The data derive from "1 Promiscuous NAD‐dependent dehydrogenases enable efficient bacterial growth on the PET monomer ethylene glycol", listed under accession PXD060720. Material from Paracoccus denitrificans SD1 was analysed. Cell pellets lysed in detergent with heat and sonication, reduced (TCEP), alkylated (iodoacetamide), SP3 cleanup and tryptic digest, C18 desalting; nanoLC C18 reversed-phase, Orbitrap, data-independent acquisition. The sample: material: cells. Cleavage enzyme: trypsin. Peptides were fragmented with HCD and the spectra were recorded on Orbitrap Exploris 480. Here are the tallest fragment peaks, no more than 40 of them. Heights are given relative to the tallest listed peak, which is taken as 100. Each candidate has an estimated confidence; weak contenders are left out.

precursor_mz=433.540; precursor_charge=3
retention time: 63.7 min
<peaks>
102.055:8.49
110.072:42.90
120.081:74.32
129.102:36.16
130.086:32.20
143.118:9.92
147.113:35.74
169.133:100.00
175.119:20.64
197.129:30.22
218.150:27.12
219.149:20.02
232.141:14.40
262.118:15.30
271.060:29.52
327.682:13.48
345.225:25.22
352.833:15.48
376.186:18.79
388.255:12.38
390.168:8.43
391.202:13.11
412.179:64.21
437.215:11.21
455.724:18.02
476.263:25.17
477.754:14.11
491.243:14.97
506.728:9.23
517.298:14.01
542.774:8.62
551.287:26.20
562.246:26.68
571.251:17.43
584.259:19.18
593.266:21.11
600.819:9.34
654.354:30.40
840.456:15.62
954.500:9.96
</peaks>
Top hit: LENVTIDMLGR and a calcium ion in place of two protons (+37.947 Da), position not fixed by the fragments - 40%
Precursor neutral mass: 1297.598 Da
Ion assignments:
| m/z | ion |
|---|---|
| 102.055 | imm. E |
| 175.119 | y1 |
| 232.141 | y2 |
| 345.225 | y3 |
| 352.833 | y9³⁺ |
| 476.263 | y4 |
| 584.259 | y10-H2O²⁺ |
| 593.266 | y10²⁺ |